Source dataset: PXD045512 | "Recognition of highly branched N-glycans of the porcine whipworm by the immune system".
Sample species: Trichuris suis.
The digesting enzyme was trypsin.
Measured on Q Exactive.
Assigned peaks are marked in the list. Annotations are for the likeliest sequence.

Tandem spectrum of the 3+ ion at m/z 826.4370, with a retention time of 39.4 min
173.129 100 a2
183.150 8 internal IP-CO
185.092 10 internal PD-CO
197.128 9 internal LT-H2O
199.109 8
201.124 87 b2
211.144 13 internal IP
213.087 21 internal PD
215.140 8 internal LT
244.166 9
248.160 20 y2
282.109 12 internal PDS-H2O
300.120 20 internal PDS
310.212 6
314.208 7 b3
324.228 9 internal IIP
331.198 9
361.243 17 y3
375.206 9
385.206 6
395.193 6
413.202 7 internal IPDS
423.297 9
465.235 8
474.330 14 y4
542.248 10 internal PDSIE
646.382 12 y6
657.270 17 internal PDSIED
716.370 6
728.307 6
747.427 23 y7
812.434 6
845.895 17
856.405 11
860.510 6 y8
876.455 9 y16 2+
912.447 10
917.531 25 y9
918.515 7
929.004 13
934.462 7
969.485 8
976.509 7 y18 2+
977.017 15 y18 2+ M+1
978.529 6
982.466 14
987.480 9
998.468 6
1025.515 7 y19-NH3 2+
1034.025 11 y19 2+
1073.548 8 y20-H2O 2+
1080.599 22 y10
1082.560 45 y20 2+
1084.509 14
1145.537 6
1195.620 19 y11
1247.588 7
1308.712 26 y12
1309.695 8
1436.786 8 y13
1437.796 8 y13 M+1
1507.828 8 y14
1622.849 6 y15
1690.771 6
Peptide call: SIIPDSIEDAKLDYGLTGDILTK
Certainty: near certain
Other contenders: n/a
Mods: none
Molecular formula: C110H181N25O39
Calculated monoisotopic mass: 2476.2949 Da
Share of listed intensity explained: 73%
Backbone bonds with an ion: 18 of 22
Observed mass: 2476.289 Da
Order not shown by the fragments: S1-I2, S6-I7, G18-D19, T22-K23